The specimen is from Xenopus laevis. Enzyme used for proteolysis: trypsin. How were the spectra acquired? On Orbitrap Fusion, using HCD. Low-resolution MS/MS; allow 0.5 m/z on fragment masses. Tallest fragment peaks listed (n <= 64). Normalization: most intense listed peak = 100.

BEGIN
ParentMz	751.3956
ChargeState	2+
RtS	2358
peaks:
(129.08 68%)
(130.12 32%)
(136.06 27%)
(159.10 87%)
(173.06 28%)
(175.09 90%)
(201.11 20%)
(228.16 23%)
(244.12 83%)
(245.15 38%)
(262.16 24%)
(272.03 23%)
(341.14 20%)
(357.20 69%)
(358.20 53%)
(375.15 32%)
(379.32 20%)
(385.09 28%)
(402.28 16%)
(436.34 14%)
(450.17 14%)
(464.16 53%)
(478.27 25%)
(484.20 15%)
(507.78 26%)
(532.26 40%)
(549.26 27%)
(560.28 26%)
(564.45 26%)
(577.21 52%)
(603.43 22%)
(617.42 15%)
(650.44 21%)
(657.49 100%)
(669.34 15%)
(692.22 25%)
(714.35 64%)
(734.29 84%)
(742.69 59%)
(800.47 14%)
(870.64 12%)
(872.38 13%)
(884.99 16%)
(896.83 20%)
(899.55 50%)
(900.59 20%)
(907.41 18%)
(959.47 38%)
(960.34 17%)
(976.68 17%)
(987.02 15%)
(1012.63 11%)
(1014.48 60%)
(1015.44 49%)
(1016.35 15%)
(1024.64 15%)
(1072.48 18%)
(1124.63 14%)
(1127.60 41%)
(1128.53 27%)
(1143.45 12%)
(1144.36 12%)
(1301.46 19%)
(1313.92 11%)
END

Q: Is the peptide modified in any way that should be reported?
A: No reportable modification.

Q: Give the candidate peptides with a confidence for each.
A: TSWLDGKHVVFGR
Certainty: 99%
Not ruled out: -

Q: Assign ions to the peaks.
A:
| m/z | ion |
|---|---|
| 159.10 | Imm-W |
| 175.09 | y1+ |
| 357.20 | b3-H2O+ |
| 375.15 | b3+ |
| 379.32 | y3+ |
| 450.17 | y8++ |
| 478.27 | y4+ |
| 507.78 | y9++ |
| 560.28 | y5-NH3+ |
| 564.45 | y10++ |
| 577.21 | y5+ |
| 657.49 | y11++ |
| 714.35 | y6+ |
| 742.69 | p-H2O++ |
| 899.55 | y8+ |
| 900.59 | y8+ 13C |
| 907.41 | b8-H2O+ |
| 1014.48 | y9+ |
| 1015.44 | y9+ 13C |
| 1024.64 | b9+ |
| 1127.60 | y10+ |
| 1128.53 | y10+ 13C |

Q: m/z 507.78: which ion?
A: m/z 507.78: y9++, the last 9 residues (DGKHVVFGR), charge 2+.

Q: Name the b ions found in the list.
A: b3 and b9.